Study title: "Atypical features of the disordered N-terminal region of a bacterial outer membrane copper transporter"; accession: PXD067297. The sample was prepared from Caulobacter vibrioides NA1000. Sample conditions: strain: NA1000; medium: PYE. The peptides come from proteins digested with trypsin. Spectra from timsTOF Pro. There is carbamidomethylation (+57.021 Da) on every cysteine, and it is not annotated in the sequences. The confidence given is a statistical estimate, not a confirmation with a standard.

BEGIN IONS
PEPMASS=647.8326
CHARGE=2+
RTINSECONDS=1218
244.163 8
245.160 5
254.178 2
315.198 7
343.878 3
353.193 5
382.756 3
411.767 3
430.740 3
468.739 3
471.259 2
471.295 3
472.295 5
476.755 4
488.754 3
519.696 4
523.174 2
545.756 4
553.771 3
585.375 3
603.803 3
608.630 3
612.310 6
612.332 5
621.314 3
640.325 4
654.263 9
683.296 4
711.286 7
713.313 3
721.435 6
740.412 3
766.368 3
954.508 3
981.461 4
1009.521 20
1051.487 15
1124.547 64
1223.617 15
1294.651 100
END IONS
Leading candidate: AVN[Deamidated]GCAHLGVAPK
Conf.: 99%
Also possible: nothing close
Calculated mass: 1293.6500 Da; Cleavages seen: 9 of 12; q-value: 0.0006; Organism: Caulobacter vibrioides; Measured neutral mass: 1293.651 Da
Peak labels: 244.163 (y2), 315.198 (y3), 471.295 (y5), 721.435 (y7), 476.755 (y9++), 1009.521 (y10), 1124.547 (y11), 1223.617 (y12), 612.310 (y12++), 711.286 (b7), 1051.487 (b11), 603.803 (y12-NH3++), 1294.651 (parent)